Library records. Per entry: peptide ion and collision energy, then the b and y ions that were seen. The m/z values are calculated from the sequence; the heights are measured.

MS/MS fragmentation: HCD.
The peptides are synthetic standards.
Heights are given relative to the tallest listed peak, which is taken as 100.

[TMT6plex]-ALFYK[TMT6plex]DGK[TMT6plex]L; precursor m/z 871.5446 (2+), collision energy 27
301.21 | 14 (b1)
414.29 | 18 (b2)
546.38 | 100 (y3)
561.36 | 13 (b3)
598.86 | 29 (b6 2+)
661.41 | 8 (y4)
664.90 | 6 (y7 2+)
721.44 | 10 (y8 2+)
724.42 | 7 (b4)
806.00 | 40 (b8 2+)
1018.67 | 8 (y5)
1081.68 | 6 (b5)
1181.73 | 9 (y6)
1196.71 | 57 (b6)
1328.80 | 10 (y7)
1441.88 | 5 (y8)

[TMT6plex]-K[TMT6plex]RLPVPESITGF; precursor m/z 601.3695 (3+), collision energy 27
166.09 | 29 (y1)
223.11 | 34 (y2)
324.16 | 17 (y3)
526.87 | 13 (b5 2+)
639.92 | 11 (b7 2+)
683.43 | 57 (b8 2+)
739.98 | 100 (b9 2+)
750.37 | 3 (y7)
790.50 | 83 (b10 2+)
819.01 | 50 (b11 2+)

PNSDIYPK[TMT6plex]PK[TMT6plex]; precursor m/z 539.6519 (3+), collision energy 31
212.10 | 21 (b2)
299.14 | 7 (b3)
376.28 | 3 (y1)
414.16 | 16 (b4)
415.80 | 5 (y3 2+)
464.32 | 100 (y4 2+)
473.33 | 18 (y2)
527.25 | 5 (b5)
545.85 | 58 (y5 2+)
572.81 | 2 (b8 2+)
602.40 | 26 (y6 2+)
659.91 | 16 (y7 2+)
690.31 | 4 (b6)
703.43 | 54 (y8 2+)
760.45 | 38 (y9 2+)
927.64 | 7 (y4)
1090.70 | 1 (y5)

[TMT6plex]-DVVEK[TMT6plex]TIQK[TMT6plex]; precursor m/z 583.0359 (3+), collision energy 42
345.20 | 100 (b1)
376.28 | 50 (y1)
444.27 | 48 (b2)
504.33 | 48 (y2)
515.32 | 22 (b5 2+)
538.37 | 20 (y5 2+)
543.33 | 37 (b3)
565.84 | 25 (b6 2+)
602.89 | 13 (y6 2+)
617.42 | 20 (y3)
622.39 | 12 (b7 2+)
652.42 | 13 (y7 2+)
672.38 | 25 (b4)
686.42 | 12 (b8 2+)
701.96 | 18 (y8 2+)
718.47 | 25 (y4)
1029.63 | 2 (b5)
1130.68 | 2 (b6)
1204.77 | 2 (y6)

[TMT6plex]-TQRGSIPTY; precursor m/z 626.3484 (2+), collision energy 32
182.08 | 19 (y1)
283.13 | 34 (y2)
331.22 | 10 (b1)
336.70 | 6 (b4 2+)
380.18 | 91 (y3)
380.22 | 16 (b5 2+)
436.76 | 46 (b6 2+)
459.28 | 5 (b2)
485.29 | 41 (b7 2+)
535.81 | 66 (b8 2+)
615.38 | 8 (b3)
759.43 | 22 (b5)
793.42 | 5 (y7)
872.52 | 100 (b6)
921.48 | 12 (y8)
1070.62 | 7 (b8)

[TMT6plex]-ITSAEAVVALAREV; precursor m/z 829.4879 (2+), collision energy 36
118.09 | 3 (y1)
343.25 | 100 (b1)
403.23 | 9 (y3)
444.30 | 29 (b2)
474.27 | 8 (y4)
531.33 | 26 (b3)
587.35 | 7 (y5)
602.37 | 18 (b4)
658.39 | 14 (y6)
706.43 | 34 (b12 2+)
731.41 | 37 (b5)
757.46 | 23 (y7)
770.95 | 23 (b13 2+)
802.45 | 59 (b6)
856.53 | 15 (y8)
901.52 | 54 (b7)
927.56 | 35 (y9)
1000.59 | 25 (b8)
1056.60 | 16 (y10)
1071.62 | 23 (b9)
1127.64 | 18 (y11)
1184.71 | 8 (b10)
1214.67 | 26 (y12)
1315.72 | 84 (y13)

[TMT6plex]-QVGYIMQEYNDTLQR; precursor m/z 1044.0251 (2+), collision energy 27
175.12 | 29 (y1)
303.18 | 6 (y2)
358.23 | 92 (b1)
416.26 | 8 (y3)
457.30 | 77 (b2)
514.32 | 25 (b3)
517.31 | 100 (y4)
632.34 | 7 (y5)
677.38 | 42 (b4)
746.38 | 7 (y6)
790.47 | 47 (b5)
909.44 | 25 (y7)
921.51 | 25 (b6)
1038.49 | 14 (y8)
1049.57 | 15 (b7)
1166.54 | 13 (y9)
1178.61 | 17 (b8)
1297.58 | 23 (y10)
1341.67 | 6 (b9)
1410.67 | 14 (y11)
1455.71 | 2 (b10)
1570.74 | 18 (b11)
1573.73 | 4 (y12)
1630.75 | 18 (y13)
1729.82 | 11 (y14)
1784.87 | 2 (b13)

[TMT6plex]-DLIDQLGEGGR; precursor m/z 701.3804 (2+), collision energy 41
175.12 | 25 (y1)
232.14 | 4 (y2)
289.16 | 45 (y3)
345.20 | 81 (b1)
418.20 | 5 (y4)
458.28 | 55 (b2)
475.23 | 15 (y5)
529.29 | 1 (y10 2+)
571.37 | 36 (b3)
588.31 | 13 (y6)
686.39 | 100 (b4)
716.37 | 97 (y7)
814.45 | 51 (b5)
831.40 | 24 (y8)
927.53 | 11 (b6)
944.48 | 17 (y9)
984.56 | 10 (b7)
1057.56 | 42 (y10)
1113.60 | 6 (b8)
1170.62 | 2 (b9)

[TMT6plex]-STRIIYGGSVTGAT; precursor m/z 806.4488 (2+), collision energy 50
120.07 | 100 (y1)
191.10 | 14 (y2)
248.12 | 3 (y3)
317.20 | 60 (b1)
418.25 | 40 (b2)
510.81 | 14 (b7 2+)
539.32 | 40 (b8 2+)
574.35 | 46 (b3)
582.83 | 14 (b9 2+)
687.44 | 9 (b4)
800.52 | 9 (b5)
1020.60 | 6 (b7)
1077.63 | 6 (b8)
1164.66 | 6 (b9)